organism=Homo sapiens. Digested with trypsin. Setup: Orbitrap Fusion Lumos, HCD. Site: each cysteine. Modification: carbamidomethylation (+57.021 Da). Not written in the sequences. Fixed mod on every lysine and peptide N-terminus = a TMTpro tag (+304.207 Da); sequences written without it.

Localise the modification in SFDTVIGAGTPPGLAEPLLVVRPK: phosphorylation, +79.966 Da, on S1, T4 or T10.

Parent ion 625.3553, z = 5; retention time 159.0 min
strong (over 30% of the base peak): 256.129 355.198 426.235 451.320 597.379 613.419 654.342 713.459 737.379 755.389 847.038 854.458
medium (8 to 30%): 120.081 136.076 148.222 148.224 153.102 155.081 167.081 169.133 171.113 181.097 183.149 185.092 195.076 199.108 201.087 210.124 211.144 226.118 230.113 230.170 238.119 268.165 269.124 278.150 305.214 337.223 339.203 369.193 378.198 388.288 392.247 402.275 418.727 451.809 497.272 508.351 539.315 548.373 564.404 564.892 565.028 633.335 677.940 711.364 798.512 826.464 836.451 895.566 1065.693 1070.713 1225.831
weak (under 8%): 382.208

For b4 at 755.389 and b5 at 854.458, T10 gives a match and placement on T4 gives none. Putting the modification on T10 matches b3 at 654.342, b4 at 755.389 and b5 at 854.458; putting it on S1 does not. So it is T10: SFDTVIGAGT(ph)PPGLAEPLLVVRPK.

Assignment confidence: 99%
Labelled peaks:
| m/z | ion |
|---|---|
| 120.081 | immonium F |
| 155.081 | internal PG |
| 171.113 | internal IG |
| 183.149 | internal PL-CO |
| 201.087 | internal AE |
| 211.144 | internal PL |
| 268.165 | internal PGL |
| 305.214 | whole tag |
| 339.203 | internal PGLA |
| 392.247 | b1 |
| 402.275 | y4^2 |
| 451.320 | y1 |
| 451.809 | y5^2 |
| 508.351 | y6^2 |
| 539.315 | b2 |
| 548.373 | y2 |
| 564.892 | y7^2 |
| 565.028 | y13^3 |
| 597.379 | y14^3 |
| 613.419 | y8^2 |
| 654.342 | b3 |
| 677.940 | y9^2 |
| 713.459 | y10^2 |
| 737.379 | b4-H2O |
| 755.389 | b4 |
| 798.512 | y12^2 |
| 826.464 | a5 |
| 836.451 | b5-H2O |
| 847.038 | y13^2 |
| 854.458 | b5 |
| 895.566 | y14^2 |
| 1225.831 | y8 |